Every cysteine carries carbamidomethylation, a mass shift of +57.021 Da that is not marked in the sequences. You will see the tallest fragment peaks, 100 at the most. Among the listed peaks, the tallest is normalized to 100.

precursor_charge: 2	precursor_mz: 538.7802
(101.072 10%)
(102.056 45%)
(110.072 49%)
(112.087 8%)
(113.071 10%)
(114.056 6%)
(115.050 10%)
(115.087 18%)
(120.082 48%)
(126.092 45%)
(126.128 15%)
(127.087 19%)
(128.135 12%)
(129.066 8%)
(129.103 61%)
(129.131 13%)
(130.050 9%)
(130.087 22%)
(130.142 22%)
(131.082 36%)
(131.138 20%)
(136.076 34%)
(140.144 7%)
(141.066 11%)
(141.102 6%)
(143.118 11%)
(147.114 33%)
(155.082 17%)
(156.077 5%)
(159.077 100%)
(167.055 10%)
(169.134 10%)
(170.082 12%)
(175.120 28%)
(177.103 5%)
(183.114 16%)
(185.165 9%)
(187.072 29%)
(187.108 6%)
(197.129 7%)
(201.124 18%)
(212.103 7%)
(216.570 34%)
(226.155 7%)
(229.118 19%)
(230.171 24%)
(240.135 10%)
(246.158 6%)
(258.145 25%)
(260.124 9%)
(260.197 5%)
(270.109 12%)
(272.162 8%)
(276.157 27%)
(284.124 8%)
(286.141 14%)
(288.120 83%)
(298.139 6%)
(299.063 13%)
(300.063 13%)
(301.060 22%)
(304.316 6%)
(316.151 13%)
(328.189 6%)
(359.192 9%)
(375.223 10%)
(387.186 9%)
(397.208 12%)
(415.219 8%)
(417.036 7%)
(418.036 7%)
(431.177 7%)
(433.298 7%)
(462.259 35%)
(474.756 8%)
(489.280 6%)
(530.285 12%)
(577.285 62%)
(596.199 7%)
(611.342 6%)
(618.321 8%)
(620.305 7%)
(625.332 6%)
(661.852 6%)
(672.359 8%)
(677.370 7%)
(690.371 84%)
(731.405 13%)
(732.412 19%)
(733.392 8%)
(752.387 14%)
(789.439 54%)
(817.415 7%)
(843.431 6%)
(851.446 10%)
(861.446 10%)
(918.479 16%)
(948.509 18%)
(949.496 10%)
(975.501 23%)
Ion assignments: 159.077: b2, 690.371: y6, 288.120: b3, 577.285: y5, 129.103: y1-H2O, 789.439: y7, 102.056: immonium E, 131.082: a2, 462.259: y4, 147.114: y1, 276.157: y2, 258.145: y2-H2O, 975.501: y9, 130.087: y1-NH3, 918.479: y8, 286.141: GEV internal, 316.151: IDS internal, 270.109: b3-H2O, 141.066: b2-H2O, 375.223: y3, 387.186: b4, 260.124: a3, 359.192: a4, 415.219: VIDS internal, 672.359: y6-H2O, 431.177: DSVE internal, 298.139: IDS-H2O internal, 328.189: VID internal
Peptide matches:
1) TGEVIDSVEK	firm, 99%
Theoretical neutral mass: 1075.5397 Da | Precursor mass error: +5.7 ppm | Explained intensity: 46% | Backbone bonds with an ion: 9 of 9 | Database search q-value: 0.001 | Measured neutral mass: 1075.546 Da

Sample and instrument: Biological source: Zea mays. Conditions of this sample: strain: Qingnong-11; material: young leaves; time: four-leaf stage; setting: greenhouse, 25 °C; extract: anti-malonyllysine antibody enrichment of tryptic peptides. The protease used was trypsin. The instrument was Q Exactive Plus, and the fragmentation method was HCD.